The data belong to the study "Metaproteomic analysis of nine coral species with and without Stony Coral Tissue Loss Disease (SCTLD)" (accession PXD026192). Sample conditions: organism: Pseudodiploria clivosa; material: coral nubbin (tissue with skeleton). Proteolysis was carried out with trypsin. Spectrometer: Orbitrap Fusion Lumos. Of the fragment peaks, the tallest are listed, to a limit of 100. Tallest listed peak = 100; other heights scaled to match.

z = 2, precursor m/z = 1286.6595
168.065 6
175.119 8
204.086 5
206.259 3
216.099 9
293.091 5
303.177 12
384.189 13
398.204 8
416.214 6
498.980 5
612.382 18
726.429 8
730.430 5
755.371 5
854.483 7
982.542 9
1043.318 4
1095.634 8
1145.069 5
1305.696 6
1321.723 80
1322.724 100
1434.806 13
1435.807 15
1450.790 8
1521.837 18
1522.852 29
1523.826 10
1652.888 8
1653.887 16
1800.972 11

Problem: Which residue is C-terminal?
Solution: Residue: arginine (R).

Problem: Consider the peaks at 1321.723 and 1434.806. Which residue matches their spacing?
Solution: A difference of 113.083 is observed; it matches leucine or isoleucine (L/I), residue mass 113.084.

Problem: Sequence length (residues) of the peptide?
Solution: 23 amino acid residues.

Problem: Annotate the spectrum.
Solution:
175.12 y1
303.18 y2
612.38 y5
726.43 y6
854.48 y7
982.54 y8
1095.63 y9
1321.72 y11
1434.81 y12
1521.84 y13
1652.89 y14
216.10 b3
416.21 b5
398.20 b5-H2O
1322.72 y11+i
1435.81 y12+i
1522.85 y13+i
1653.89 y14+i

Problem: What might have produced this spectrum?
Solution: SGALSVEEFMSLPELQQNPLVQR (near certain)